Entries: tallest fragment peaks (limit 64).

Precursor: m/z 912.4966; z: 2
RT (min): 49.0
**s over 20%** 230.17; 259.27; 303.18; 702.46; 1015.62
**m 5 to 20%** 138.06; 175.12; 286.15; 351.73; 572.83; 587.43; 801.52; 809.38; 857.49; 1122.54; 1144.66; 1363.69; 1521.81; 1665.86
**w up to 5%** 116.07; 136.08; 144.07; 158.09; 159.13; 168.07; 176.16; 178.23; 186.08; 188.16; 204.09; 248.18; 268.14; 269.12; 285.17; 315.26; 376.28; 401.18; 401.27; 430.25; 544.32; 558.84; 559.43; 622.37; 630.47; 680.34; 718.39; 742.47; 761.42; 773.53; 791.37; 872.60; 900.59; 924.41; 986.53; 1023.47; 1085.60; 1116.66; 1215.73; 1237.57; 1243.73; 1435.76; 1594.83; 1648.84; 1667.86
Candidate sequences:
1. (tmt)-K(tmt)DVVDEVYDQR 0.99
Modifications: a TMT 6/10/11-plex tag on the N-terminus and a TMT 6/10/11-plex tag on K1; Molecular formula: C74[13C]8H132N18[15N]2O26; Intensity explained: 58%; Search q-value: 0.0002; Precursor neutral mass: 1822.979 Da
What each peak is: 175.12 (y1); 303.18 (y2); 680.34 (y5); 809.38 (y6); 924.41 (y7); 1023.47 (y8); 1122.54 (y9); 1237.57 (y10); 587.43 (b1); 702.46 (b2); 801.52 (b3); 900.59 (b4); 1015.62 (b5); 1144.66 (b6); 572.83 (b6++); 1243.73 (b7); 622.37 (b7++); 1521.81 (b9); 761.42 (b9++); 158.09 (y1-NH3); 285.17 (y2-H2O); 286.15 (y2-NH3); 401.18 (y3-NH3); 791.37 (y6-H2O); 559.43 (a1); 773.53 (a3); 872.60 (a4); 1116.66 (a6); 1215.73 (a7); 136.08 (Y immonium); 230.17 (intact tag)

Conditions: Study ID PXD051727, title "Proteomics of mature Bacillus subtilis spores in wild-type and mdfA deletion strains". organism=Bacillus subtilis PY79. Recorded for this sample: strain: PY79; material: mature spores; extract: high pH reversed-phase peptide fraction; fraction: 2. The proteins were cleaved with trypsin. The instrument was Orbitrap Fusion.